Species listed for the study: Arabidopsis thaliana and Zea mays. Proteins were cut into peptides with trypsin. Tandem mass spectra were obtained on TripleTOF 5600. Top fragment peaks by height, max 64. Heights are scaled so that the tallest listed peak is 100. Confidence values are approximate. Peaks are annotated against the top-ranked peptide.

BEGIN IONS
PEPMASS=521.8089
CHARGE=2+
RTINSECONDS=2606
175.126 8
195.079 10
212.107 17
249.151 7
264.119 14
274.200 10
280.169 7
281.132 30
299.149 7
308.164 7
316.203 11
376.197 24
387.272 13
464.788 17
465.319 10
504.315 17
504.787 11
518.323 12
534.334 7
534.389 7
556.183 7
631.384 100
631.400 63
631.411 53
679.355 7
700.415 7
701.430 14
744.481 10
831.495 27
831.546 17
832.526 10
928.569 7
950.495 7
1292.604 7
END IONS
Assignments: 175.126 [y1], 387.272 [y3], 534.334 [y4], 631.400 [y5], 316.203 [y5^2], 744.481 [y6], 831.495 [y7], 928.569 [y8], 464.788 [y8^2], 212.107 [b2], 195.079 [b2-17], 281.132 [b3-18]
Proposed peptide: NPSLPFLVR
Certainty: confident
Not ruled out: n/a
Chemical formula: C49H79N13O12; Monoisotopic mass: 1041.5971 Da; Precursor error: +5.9 ppm; Bond coverage: 7 of 8